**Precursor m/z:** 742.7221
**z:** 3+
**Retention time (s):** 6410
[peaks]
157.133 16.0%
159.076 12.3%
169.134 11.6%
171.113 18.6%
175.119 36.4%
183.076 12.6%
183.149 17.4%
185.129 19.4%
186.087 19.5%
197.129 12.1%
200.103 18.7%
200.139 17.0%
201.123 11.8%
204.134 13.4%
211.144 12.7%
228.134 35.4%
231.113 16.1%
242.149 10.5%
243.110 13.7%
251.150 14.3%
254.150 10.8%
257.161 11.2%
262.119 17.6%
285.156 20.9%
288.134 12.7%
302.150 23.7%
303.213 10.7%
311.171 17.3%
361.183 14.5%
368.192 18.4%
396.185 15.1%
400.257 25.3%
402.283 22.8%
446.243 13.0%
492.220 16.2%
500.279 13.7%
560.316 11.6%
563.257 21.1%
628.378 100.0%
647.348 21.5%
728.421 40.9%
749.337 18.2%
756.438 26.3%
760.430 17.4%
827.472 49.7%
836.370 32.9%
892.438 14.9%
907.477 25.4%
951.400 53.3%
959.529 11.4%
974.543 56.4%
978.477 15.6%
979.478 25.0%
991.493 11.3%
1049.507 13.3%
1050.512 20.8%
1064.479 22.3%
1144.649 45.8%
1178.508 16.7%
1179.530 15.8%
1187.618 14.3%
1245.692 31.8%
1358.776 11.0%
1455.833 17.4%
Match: GGLGQGADDPLTGLFAQPEVRK
Certainty: 99%
Alternatives: n/a
Calculated mass: 2225.1440 Da
Cleavages seen: 13 of 21
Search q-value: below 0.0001
From protein: Uncharacterized protein (SPOA0123, Q5LLA3)
Location: 45-66
Protein's organism: Ruegeria pomeroyi
Observed mass: 2225.144 Da
Order not fixed by the main ion series: G1-L3, G6-D9, G13-L14, P18-E19, R21-K22
Labelled peaks: 303.213 = y2, 402.283 = y3, 628.378 = y5, 756.438 = y6, 827.472 = y7, 974.543 = y8, 1144.649 = y10, 1245.692 = y11, 1358.776 = y12, 1455.833 = y13, 728.421 = y13^2+, 907.477 = y17^2+, 228.134 = b3, 285.156 = b4, 257.161 = y4-18^2+, 396.185 = b5-17, 200.139 = a3, 159.076 = int. TG, 171.113 = int. GL, 183.149 = int. PL-28, 186.087 = int. GQ, 200.103 = int. AQ, 211.144 = int. PL, 243.110 = int. GQG

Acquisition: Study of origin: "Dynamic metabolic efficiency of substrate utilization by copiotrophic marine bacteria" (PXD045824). The study covers Alteromonas macleodii and Ruegeria pomeroyi DSS-3. Experimental condition: strain: DSS-3; material: cells; medium: glucose + acetate. Proteins were proteolysed with trypsin. The mass spectrometer was Orbitrap Fusion.